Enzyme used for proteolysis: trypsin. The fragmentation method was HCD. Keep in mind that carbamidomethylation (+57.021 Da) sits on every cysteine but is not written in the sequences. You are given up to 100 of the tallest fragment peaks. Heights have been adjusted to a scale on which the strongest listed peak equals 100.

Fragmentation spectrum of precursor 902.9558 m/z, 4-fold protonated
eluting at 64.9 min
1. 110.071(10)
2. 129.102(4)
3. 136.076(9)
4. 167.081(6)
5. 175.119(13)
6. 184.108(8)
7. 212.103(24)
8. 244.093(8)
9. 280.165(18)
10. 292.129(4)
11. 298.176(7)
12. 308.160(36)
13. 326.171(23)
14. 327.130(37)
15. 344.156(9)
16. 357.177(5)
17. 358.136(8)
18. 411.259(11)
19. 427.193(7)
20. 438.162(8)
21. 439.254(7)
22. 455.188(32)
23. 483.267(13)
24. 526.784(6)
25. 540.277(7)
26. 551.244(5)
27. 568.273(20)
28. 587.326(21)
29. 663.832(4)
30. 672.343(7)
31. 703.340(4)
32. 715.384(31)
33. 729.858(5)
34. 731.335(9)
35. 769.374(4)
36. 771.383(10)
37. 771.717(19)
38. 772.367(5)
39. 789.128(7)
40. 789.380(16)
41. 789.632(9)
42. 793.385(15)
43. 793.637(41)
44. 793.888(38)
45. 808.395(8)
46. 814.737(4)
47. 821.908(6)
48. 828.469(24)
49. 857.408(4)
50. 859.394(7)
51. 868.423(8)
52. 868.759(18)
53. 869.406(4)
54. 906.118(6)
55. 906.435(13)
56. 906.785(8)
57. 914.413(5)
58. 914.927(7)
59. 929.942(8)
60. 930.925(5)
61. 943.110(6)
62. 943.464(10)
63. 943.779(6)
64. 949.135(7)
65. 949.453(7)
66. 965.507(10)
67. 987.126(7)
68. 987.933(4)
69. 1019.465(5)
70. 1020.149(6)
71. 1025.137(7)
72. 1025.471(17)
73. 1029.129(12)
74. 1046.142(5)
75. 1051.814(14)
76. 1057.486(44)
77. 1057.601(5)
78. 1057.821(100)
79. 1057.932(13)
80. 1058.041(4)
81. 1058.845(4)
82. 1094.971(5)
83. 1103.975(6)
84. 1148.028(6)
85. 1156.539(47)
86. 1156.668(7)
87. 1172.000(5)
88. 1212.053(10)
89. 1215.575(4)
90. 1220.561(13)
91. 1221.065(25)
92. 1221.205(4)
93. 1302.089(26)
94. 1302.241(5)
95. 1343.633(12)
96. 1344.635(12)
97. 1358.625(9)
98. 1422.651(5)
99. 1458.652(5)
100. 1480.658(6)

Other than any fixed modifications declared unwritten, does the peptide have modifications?
Affirmative: cyclisation to pyroglutamate on the N-terminus.

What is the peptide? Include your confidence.
[-17.0265]-QTLLPNDQLYQPLKDREDDQYSHLQGNQLR
Conf.: high, 99%

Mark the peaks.
110.071 = immonium H, 136.076 = immonium Y, 175.119 = y(1), 298.176 = a(3), 308.160 = b(3)-H2O, 326.171 = b(3), 327.130 = internal-PND, 357.177 = internal-DQL, 358.136 = internal-NDQ, 411.259 = a(4), 439.254 = b(4), 455.188 = internal-PNDQ, 483.267 = y(8)(2+), 526.784 = y(9)(2+), 568.273 = internal-PNDQL, 587.326 = y(5), 663.832 = y(11)-NH3(2+), 672.343 = y(11)(2+), 715.384 = y(6), 729.858 = y(12)(2+), 731.335 = internal-PNDQLY, 771.383 = y(19)(3+), 771.717 = y(19)(3+) iso1, 828.469 = y(7), 868.423 = y(21)(3+), 868.759 = y(21)(3+) iso1, 906.118 = y(22)(3+), 929.942 = y(15)(2+)

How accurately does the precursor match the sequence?
Using the theoretical m/z of 902.9487, one obtains an error of +7.9 ppm.

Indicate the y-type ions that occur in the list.
y1, y5, y6, y7, y8, y9, y11, y12, y15, y19, y21 and y22.

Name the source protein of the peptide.
T-cell surface glycoprotein CD3 gamma chain (CD3G, P09693), residues 151 to 180.